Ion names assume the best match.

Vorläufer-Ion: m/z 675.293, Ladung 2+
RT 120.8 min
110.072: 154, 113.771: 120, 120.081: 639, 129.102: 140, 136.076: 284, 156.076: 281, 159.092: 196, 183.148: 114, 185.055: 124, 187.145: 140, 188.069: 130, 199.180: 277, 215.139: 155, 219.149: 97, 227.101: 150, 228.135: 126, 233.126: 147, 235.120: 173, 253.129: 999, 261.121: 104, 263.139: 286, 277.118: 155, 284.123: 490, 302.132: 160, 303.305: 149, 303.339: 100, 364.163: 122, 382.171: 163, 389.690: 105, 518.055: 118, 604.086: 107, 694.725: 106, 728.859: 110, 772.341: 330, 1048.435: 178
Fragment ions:
y2+: 253.13
Imm-F: 120.08
b3-H2O+: 284.12
y6+: 772.34
y1+: 156.08
Imm-W: 159.09
y2-H2O+: 235.12
y3+: 382.17
b3+: 302.13
int(FE): 277.12
Imm-H: 110.07
int(EP): 227.10
b2-H2O+: 185.06
y3-H2O+: 364.16
Ranking:
1) DSVFEFGWEPH	99%
Modifications: none | Formula: C64H80N14O19 | Calculated monoisotopic mass: 1348.5724 Da | Share of listed intensity explained: 57% | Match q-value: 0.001 | Peptide ends: one end was not made by the enzyme

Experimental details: The peptides result from digestion with trypsin. Fragmentation type: HCD.